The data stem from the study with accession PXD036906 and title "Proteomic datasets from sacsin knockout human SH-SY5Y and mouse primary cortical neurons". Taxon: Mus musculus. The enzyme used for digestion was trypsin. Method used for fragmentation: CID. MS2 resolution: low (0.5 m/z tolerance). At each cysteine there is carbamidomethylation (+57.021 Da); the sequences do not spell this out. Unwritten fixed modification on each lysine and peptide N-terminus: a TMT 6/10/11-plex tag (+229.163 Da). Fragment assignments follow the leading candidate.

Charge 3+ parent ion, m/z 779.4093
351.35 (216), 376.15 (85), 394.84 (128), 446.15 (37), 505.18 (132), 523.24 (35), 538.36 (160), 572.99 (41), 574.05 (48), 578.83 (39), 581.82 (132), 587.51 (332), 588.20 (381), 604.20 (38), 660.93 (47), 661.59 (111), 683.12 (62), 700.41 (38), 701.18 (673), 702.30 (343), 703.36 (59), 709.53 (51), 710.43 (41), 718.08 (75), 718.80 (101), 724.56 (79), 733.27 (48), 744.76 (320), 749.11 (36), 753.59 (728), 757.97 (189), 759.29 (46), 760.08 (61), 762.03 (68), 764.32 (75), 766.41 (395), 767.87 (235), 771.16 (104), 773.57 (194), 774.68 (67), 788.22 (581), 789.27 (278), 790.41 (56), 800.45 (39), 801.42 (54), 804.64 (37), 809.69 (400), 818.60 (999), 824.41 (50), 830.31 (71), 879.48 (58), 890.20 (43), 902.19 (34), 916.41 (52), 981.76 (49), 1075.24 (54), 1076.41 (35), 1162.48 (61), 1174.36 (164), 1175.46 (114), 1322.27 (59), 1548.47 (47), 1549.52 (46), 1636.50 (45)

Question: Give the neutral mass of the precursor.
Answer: By the relation M = (m/z − 1.00728) × 3, M is 2335.206 Da.

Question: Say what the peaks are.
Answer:
376.15  y(1)
505.18  y(2)
701.18  y(4)
351.35  y(4) 2+
788.22  y(5)
394.84  y(5) 2+
1162.48  y(8)
581.82  y(8) 2+
446.15  b(2)
733.27  b(5)
1075.24  b(8)
538.36  b(8) 2+
1174.36  b(9)
588.20  b(9) 2+
661.59  b(10) 2+
718.80  b(11) 2+
1548.47  b(12)
818.60  b(13) 2+
916.41  b(15) 2+
830.31  b(6)-NH3
809.69  b(13)-H2O 2+
773.57  prec-H2O 3+
702.30  y(4) 13C
789.27  y(5) 13C
1076.41  b(8) 13C
1175.46  b(9) 13C
1549.52  b(12) 13C

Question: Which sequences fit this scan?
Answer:
1. TDTGENNNVFNLSPVEK: high, 99%

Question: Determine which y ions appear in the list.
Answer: y1, y2, y4, y5 and y8.

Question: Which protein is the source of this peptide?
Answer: Membrane-associated phosphatidylinositol transfer protein 2 (Pitpnm2, Q6ZPQ6), residues 117 to 133.

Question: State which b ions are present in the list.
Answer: b2, b5, b8, b9, b10, b11, b12, b13 and b15.

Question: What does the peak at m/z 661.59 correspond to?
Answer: m/z 661.59 represents b(10) 2+, namely the first 10 residues (TDTGENNNVF), charge 2+.